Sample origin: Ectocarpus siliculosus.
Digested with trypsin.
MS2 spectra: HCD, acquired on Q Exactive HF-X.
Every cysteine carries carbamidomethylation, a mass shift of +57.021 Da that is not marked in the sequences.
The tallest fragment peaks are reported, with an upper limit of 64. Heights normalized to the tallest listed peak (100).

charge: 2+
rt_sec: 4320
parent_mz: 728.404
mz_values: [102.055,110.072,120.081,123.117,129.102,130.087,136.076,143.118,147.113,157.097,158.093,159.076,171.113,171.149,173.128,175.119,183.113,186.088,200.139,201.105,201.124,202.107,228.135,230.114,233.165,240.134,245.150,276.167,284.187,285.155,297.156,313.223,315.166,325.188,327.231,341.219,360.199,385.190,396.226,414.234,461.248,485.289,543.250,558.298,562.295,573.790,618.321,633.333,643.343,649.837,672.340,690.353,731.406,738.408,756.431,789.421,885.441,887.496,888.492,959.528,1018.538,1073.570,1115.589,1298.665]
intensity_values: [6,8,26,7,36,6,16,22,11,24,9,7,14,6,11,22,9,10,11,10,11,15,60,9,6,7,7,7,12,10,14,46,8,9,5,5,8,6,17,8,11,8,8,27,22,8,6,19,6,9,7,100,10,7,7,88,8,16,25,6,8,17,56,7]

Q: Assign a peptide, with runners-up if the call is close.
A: IGGIPMGVINVETR
Conf.: 99%

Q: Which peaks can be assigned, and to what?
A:
102.055: imm E
143.118: a2
158.093: y1-NH3
171.113: b2
175.119: y1
200.139: a3
228.135: b3
276.167: y2
313.223: a4
325.188: int. GGIP
341.219: b4
385.190: int. PMGV
558.298: y10^2
618.321: y5
731.406: y6
887.496: y8
1018.538: y9
1115.589: y10
Another precursor seems to contribute: GVASVTQIGNSVNAVVGATTANR, charge 3, m/z 729.39; its peaks: b2 157.097, b4 315.166, y3 360.199, b5 414.234, y4 461.248, y5 562.295, y6 633.333, b7 643.343, y7 690.353, b8 756.431, y8 789.421, y9 888.492, y10 959.528, y11 1073.570, b14 1298.665